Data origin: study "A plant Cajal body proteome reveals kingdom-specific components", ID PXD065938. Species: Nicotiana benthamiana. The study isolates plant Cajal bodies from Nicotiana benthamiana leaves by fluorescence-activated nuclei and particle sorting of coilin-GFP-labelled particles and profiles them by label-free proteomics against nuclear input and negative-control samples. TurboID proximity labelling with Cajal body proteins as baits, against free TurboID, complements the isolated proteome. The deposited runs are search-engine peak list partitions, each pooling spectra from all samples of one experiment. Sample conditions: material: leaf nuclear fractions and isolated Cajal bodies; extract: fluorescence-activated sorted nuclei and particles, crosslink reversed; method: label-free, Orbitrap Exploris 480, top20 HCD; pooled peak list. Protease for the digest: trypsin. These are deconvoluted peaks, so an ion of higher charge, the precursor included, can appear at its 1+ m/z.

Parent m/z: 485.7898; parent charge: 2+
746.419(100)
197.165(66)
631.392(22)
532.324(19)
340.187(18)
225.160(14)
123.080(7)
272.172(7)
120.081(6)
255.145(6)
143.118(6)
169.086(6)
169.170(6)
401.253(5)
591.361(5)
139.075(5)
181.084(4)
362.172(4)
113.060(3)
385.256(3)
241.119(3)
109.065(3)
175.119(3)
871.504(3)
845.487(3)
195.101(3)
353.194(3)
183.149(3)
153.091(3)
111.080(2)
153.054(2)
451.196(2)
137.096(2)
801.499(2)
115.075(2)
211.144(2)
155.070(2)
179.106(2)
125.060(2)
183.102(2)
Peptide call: [Delta:H(2)C(2)]-VVDVFIPR - 80% / other - 20%
Neutral mass: 969.565 Da
Explained peaks: 175.119 is y1, 272.172 is y2, 385.256 is y3, 532.324 is y4, 631.392 is y5, 746.419 is y6, 845.487 is y7, 225.160 is b2, 340.187 is b3, 255.145 is y2-NH3, 197.165 is a2, 183.149 is IP-CO internal, 211.144 is IP internal, 362.172 is DVF internal, 120.081 is imm. F